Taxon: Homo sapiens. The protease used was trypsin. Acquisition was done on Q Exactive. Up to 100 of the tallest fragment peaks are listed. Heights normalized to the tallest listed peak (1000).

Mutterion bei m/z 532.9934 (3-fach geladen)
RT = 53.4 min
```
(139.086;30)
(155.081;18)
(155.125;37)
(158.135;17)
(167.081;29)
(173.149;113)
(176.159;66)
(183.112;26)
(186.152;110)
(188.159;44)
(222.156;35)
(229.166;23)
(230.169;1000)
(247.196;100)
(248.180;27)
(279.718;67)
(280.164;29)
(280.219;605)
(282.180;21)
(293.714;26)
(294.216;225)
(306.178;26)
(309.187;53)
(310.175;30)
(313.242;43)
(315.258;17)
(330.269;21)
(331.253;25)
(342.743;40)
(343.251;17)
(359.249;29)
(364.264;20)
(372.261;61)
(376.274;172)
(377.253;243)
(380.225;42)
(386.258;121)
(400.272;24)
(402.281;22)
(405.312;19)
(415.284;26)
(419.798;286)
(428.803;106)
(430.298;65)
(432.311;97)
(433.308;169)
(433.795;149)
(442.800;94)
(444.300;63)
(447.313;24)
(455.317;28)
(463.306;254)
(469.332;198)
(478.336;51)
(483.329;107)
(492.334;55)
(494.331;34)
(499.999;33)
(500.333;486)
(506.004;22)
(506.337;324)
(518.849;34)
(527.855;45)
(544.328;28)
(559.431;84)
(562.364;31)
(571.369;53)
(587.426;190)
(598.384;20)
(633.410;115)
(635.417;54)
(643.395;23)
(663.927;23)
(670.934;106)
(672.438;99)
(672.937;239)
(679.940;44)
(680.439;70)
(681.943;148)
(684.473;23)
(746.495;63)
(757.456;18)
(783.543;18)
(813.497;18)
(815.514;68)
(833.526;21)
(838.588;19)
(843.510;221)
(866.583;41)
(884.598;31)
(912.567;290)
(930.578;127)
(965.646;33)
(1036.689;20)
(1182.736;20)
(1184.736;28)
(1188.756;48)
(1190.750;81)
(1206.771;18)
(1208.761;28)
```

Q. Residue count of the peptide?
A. It contains 8 residues.

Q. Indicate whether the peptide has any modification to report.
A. Yes, report a TMT 6/10/11-plex tag on the N-terminus, a TMT 6/10/11-plex tag on K1, phosphorylation on S3 and a TMT 6/10/11-plex tag on K8.

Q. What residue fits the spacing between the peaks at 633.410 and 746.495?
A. The interval measures 113.085 and matches leucine or isoleucine (L/I), residue mass 113.084.

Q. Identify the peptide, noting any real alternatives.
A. (tmt)-K(tmt)PS(ph)LVASK(tmt) - 99%

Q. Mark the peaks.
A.
m/z 376.274: y1
m/z 463.306: y2
m/z 633.410: y4
m/z 746.495: y5
m/z 587.426: b1
m/z 294.216: b1++
m/z 684.473: b2
m/z 342.743: b2++
m/z 359.249: y1-NH3
m/z 815.514: y6-H3PO4
m/z 912.567: y7-H3PO4
m/z 377.253: b3-H3PO4++
m/z 866.583: b4-H3PO4
m/z 433.795: b4-H3PO4++
m/z 965.646: b5-H3PO4
m/z 483.329: b5-H3PO4++
m/z 1036.689: b6-H3PO4
m/z 518.849: b6-H3PO4++
m/z 562.364: b7-H3PO4++
m/z 559.431: a1
m/z 500.333: precursor-H3PO4+++
m/z 230.169: cleaved tag

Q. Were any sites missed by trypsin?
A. None present.

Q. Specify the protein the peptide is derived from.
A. cAMP-regulated phosphoprotein 19 (ARPP19, P56211), residues 102 to 109.